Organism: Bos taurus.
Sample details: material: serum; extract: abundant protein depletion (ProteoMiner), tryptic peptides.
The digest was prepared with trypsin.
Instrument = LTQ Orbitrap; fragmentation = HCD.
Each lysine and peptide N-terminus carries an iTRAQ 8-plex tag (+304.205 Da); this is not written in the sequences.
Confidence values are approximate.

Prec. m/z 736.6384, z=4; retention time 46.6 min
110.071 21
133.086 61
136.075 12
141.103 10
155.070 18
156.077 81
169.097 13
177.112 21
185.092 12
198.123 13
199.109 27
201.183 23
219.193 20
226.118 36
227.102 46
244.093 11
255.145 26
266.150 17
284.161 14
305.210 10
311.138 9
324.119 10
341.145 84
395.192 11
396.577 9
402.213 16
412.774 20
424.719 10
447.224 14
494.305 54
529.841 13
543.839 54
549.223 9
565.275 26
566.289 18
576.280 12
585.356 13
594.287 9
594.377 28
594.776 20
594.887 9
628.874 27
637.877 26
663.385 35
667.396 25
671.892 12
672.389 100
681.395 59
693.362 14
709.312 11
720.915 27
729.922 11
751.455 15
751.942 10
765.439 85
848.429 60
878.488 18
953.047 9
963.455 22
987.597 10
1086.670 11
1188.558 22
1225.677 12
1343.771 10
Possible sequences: {"SKYVTSSPAPEPQDPSVYFVH": 0.99}
Mods: only the fixed ones
Calculated mass: 2942.5275 Da
Precursor error: -1.0 ppm
Intensity explained: 76%
Backbone bonds with an ion: 14 of 20
Observed mass: 2942.524 Da
Specificity: one end was not made by the enzyme
Order not fixed by the main ion series: S1-K2, T5-S6, P10-E11, P12-Q13, P15-V17
What each peak is: 110.071 -> imm. H, 136.075 -> imm. Y, 141.103 -> int PA-CO, 156.077 -> y1, 169.097 -> int PA, 185.092 -> int SP, 198.123 -> int PQ-CO, 199.109 -> int PE-CO, 226.118 -> int PQ, 227.102 -> int PE, 244.093 -> int QD, 255.145 -> y2, 266.150 -> int PAP, 284.161 -> int PSV, 305.210 -> tag ion, 311.138 -> int YF, 341.145 -> int PQD, 395.192 -> int PAPE, 402.213 -> y3, 412.774 -> b2^2+, 424.719 -> y7^2+, 447.224 -> int PSVY, 494.305 -> b3^2+, 543.839 -> b4^2+, 565.275 -> y4, 585.356 -> b5-H2O^2+, 594.287 -> int PSVYF, 594.776 -> y10^2+, 628.874 -> b6-H2O^2+, 637.877 -> b6^2+, 672.389 -> b7-H2O^2+, 681.395 -> b7^2+, 693.362 -> int PSVYFV, 720.915 -> b8-H2O^2+, 729.922 -> b8^2+, 765.439 -> b9^2+, 848.429 -> y7, 878.488 -> b11^2+, 963.455 -> y8, 987.597 -> b3, 1086.670 -> b4, 1188.558 -> y10, 1343.771 -> b7-H2O